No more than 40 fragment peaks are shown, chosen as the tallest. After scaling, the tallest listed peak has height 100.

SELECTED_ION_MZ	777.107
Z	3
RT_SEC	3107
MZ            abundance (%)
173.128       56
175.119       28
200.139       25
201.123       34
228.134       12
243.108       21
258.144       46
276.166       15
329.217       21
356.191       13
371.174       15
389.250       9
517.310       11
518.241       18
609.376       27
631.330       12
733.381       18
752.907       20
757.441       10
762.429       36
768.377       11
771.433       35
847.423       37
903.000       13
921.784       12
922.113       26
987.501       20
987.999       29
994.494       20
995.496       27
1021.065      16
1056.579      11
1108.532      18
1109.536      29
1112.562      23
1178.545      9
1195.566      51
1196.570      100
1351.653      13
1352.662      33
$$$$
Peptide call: TVAPRPVNLLRPVVHC(cam)PTFR
ID confidence: tentative
Measured neutral mass: 2328.299 Da
Peaks accounted for: 175.119 [y1], 1112.562 [y9], 903.000 [y15^2+], 201.123 [b2], 609.376 [b11^2+], 1021.065 [y17-NH3^2+], 1056.579 [y18-NH3^2+], 173.128 [a2], 771.433 [parent-NH3^3+]

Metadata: Biological source: Nasonia vitripennis. Peptides were produced with trypsin as the protease. MS/MS acquired on Q Exactive HF.